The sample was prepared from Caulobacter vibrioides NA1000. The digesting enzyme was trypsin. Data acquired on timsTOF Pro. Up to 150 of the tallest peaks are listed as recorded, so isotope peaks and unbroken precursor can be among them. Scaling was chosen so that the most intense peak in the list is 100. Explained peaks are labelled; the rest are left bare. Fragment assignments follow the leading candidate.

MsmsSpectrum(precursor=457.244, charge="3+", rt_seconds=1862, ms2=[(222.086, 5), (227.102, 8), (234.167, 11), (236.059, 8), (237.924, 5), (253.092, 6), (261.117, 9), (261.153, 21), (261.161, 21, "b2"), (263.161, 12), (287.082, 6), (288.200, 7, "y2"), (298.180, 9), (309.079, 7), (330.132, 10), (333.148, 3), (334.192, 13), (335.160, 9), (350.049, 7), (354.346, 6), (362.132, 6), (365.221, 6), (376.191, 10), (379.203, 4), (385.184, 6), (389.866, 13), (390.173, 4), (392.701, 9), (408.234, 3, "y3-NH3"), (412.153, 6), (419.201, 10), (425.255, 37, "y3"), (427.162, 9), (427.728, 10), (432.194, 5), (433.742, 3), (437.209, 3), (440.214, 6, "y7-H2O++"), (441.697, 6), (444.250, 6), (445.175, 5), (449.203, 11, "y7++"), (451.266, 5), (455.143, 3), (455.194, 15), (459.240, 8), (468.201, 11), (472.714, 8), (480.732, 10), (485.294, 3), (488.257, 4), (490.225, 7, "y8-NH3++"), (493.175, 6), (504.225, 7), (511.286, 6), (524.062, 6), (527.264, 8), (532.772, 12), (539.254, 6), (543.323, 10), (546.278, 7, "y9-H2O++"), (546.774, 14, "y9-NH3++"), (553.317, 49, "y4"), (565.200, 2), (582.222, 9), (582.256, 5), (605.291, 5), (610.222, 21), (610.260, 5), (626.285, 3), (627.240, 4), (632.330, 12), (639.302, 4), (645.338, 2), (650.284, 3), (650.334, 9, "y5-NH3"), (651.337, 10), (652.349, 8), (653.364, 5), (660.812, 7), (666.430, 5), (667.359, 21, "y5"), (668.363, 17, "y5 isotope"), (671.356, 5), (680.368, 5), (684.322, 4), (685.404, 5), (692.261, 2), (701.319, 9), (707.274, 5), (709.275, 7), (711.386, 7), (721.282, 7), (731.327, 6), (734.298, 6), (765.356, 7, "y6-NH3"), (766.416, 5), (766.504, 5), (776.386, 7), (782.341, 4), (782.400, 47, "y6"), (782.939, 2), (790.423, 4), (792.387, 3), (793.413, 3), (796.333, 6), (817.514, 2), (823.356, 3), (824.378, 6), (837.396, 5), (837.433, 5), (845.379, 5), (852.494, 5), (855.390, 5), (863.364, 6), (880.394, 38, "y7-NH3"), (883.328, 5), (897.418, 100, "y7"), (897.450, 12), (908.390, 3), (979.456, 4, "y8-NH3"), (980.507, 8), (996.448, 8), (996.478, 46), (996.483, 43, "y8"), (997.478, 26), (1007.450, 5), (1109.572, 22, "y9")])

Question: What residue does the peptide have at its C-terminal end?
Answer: R (arginine).

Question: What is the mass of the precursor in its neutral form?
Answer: Taking the proton mass 1.00728 off the m/z and then multiplying by 3 gives 1368.710 Da.

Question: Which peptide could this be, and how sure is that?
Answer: FLLVDDNQHIR [99%]

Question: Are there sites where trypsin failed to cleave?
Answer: No missed sites.

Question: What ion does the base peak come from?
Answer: At m/z 897.418: y7, corresponding to the last 7 residues (DDNQHIR), charge 1+.

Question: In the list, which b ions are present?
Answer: b2.

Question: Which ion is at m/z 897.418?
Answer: m/z 897.418 is assigned as y7, that is, the last 7 residues (DDNQHIR), charge 1+.